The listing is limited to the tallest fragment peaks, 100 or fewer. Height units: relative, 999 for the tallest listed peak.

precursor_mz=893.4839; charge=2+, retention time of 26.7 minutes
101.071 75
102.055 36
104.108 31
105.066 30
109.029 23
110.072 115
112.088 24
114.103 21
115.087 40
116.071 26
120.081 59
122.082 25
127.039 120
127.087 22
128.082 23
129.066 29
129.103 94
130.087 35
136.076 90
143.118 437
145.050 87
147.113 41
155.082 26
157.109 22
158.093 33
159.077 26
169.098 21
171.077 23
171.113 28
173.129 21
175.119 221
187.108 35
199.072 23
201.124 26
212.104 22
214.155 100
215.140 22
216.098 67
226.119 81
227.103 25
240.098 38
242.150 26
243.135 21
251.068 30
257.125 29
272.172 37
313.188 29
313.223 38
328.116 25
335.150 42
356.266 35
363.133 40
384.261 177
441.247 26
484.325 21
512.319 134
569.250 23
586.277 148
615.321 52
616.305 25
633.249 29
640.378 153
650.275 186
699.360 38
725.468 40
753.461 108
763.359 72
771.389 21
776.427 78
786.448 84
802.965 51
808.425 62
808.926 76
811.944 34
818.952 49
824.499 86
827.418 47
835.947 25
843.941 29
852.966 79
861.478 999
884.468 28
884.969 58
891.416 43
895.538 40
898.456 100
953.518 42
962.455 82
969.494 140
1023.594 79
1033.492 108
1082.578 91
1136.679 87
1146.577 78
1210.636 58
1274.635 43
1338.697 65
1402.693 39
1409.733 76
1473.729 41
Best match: VAK(me)AQQLAAQLPAM(ox)C(cam)R, more likely than not; alternatively VAK(me)AQQLAAQLP(ox)AMC(cam)R, less likely
These differ only in where the modification sits.
Neutral mass: 1784.953 Da
Peak labels for the first candidate: imm Q = 101.071, imm R-NH3 = 112.088, a2 = 143.118, y1-H2O = 157.109, y1-NH3 = 158.093, b2 = 171.113, y1 = 175.119, int. QLA = 313.188, b3 = 313.223, y2 = 335.150, a4 = 356.266, b4 = 384.261, int. AQQL = 441.247, a5 = 484.325, b5 = 512.319, y5-CH4SO = 586.277, y5-NH3 = 633.249, b6 = 640.378, y5 = 650.275, y6-CH4SO = 699.360, a7 = 725.468, b7 = 753.461, y6 = 763.359, y14-CH4SO^2+ = 776.427, y14^2+ = 808.425, y14^2+ M+1 = 808.926, y15-CH4SO^2+ = 811.944, b8 = 824.499, y7-CH4SO = 827.418, y15^2+ = 843.941, precursor-CH4SO^2+ = 861.478, precursor-H2O^2+ = 884.468, precursor-NH3^2+ = 884.969, y7 = 891.416, b9 = 895.538, y8-CH4SO = 898.456, y8 = 962.455, y9-CH4SO = 969.494, b10 = 1023.594, y9 = 1033.492, y10-CH4SO = 1082.578, b11 = 1136.679, y10 = 1146.577, y11-CH4SO = 1210.636, y11 = 1274.635, y12-CH4SO = 1338.697, y12 = 1402.693, y13-CH4SO = 1409.733, y13 = 1473.729

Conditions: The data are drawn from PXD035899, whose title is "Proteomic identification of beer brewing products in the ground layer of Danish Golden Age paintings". Palaeoproteomic analysis of the ground layer of canvas paintings from the Danish Golden Age, to identify the protein-based materials used. Samples from ten paintings were digested and measured by LC-MS/MS alongside laboratory blanks, and the data were also processed with a metabolomics workflow. Sample conditions: material: painting ground layer (canvas). The protease here was trypsin. Fragmentation by HCD; spectra measured on Q Exactive HF.